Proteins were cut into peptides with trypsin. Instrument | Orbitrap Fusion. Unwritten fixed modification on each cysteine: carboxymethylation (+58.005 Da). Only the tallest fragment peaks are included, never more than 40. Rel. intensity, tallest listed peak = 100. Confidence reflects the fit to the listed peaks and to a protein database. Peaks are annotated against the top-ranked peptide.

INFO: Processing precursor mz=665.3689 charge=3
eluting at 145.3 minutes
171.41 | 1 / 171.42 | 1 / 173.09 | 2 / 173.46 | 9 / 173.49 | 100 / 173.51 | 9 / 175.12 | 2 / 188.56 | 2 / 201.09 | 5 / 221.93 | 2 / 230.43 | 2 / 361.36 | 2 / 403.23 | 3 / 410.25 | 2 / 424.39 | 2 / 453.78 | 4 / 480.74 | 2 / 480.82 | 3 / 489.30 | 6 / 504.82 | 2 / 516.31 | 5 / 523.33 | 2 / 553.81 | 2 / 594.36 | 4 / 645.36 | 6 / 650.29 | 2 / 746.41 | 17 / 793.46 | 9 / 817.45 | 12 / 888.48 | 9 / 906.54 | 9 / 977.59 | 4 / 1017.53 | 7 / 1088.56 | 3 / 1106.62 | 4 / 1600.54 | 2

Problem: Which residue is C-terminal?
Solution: Arginine (R)

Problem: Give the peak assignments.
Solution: [(175.12, "y1+"), (403.23, "y3+"), (516.31, "y4+"), (523.33, "b6+"), (594.36, "b7+"), (645.36, "y5+"), (746.41, "y6+"), (793.46, "b10+"), (817.45, "y7+"), (888.48, "y8+"), (906.54, "b11+"), (977.59, "b12+"), (1017.53, "y9+"), (1088.56, "y10+"), (1106.62, "b13+")]

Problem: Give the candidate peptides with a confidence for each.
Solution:
- APGALLAAAGLAEAATEIVER [near certain, 99%]

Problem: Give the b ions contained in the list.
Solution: b6, b7, b10, b11, b12 and b13.